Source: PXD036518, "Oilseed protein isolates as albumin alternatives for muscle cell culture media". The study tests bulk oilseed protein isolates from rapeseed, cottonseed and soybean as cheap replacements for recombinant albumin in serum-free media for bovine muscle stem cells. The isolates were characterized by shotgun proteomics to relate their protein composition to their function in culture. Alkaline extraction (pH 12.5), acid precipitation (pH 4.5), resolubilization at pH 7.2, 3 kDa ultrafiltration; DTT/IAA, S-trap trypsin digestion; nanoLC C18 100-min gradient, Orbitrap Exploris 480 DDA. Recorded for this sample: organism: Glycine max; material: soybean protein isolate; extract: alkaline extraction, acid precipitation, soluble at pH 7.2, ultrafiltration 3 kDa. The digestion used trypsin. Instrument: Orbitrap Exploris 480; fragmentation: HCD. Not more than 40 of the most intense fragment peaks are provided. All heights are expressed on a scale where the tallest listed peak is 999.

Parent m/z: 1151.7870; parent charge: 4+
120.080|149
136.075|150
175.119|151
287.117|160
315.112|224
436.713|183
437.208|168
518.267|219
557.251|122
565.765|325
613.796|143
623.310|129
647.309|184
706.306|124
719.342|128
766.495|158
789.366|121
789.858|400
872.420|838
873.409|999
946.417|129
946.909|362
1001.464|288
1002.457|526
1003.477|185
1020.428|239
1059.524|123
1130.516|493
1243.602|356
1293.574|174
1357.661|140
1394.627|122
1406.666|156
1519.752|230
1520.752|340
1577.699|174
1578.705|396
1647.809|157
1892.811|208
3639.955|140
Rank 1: RPSYTNGPQEIYIQQGNGIFGMIFPGC(cam)PSTYQ(deam)EPQESQQR (40%); or RPSYTNGPQEIYIQQGNGIFGMIFPGC(cam)PSTYQEPQ(deam)ESQQR (25%)
Measured neutral mass: 4603.119 Da
Fragment assignments, taking the likeliest candidate: 175.119 -> y1, 518.267 -> y4, 647.309 -> y5, 872.420 -> y7, 436.713 -> y7++, 1293.574 -> y10, 1394.627 -> y11, 1578.705 -> y13, 789.858 -> y13++, 1892.811 -> y16, 946.909 -> y16++, 1020.428 -> y17++, 719.342 -> b6, 873.409 -> b8, 437.208 -> b8++, 1001.464 -> b9, 1130.516 -> b10, 565.765 -> b10++, 1243.602 -> b11, 1406.666 -> b12, 1519.752 -> b13, 1647.809 -> b14, 557.251 -> b10-NH3++, 613.796 -> b11-NH3++, 315.112 -> internal PGC(cam), 120.080 -> imm. F, 136.075 -> imm. Y, 1520.752 -> b13 iso1